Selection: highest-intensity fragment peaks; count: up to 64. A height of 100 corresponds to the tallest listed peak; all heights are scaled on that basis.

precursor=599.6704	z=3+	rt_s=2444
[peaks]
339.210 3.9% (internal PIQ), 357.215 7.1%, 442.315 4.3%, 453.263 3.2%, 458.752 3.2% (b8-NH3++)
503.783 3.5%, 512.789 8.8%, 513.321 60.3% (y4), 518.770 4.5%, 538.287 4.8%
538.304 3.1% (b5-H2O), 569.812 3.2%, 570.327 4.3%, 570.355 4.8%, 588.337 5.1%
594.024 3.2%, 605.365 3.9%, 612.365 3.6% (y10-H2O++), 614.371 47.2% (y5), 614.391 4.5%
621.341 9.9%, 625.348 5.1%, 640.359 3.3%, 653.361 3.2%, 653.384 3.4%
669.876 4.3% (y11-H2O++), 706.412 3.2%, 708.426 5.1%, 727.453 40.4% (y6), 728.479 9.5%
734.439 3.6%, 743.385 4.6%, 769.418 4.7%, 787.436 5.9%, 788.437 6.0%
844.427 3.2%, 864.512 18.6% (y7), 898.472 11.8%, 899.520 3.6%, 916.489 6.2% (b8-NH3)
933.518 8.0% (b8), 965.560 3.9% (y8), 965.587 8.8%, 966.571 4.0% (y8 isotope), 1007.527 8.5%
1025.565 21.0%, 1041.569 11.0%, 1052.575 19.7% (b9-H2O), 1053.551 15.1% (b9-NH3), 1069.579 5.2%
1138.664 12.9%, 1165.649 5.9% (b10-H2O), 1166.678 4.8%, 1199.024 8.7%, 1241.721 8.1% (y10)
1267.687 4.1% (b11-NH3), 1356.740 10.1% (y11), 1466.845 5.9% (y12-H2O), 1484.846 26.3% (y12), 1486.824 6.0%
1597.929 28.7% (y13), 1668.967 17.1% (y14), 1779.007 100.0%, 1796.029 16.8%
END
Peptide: QALKDLYTHLTPIQR (firm)
Molecular formula: C81H133N23O23; Theoretical neutral mass: 1795.9945 Da; Precursor error: -2.8 ppm; Matched intensity: 50%; Bond coverage: 10 of 14; Order not shown by the fragments: L6-Y7, P12-R15

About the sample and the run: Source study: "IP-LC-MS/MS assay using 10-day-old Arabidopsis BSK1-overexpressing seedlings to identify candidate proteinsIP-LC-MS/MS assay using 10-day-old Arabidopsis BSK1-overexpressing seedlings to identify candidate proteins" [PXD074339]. Species of origin: Arabidopsis thaliana. Seedling proteins extracted in sucrose/Tris buffer, anti-GFP magnetic bead immunoprecipitation, DTT reduction, iodoacetamide alkylation, trypsin digestion; Easy-nLC 1200 coupled to timsTOF Pro LC-MS/MS. Experimental condition: material: seedlings; time: 10 days; extract: anti-GFP immunoprecipitation. The sample was digested using trypsin. Spectra were recorded on timsTOF Pro using CID fragmentation.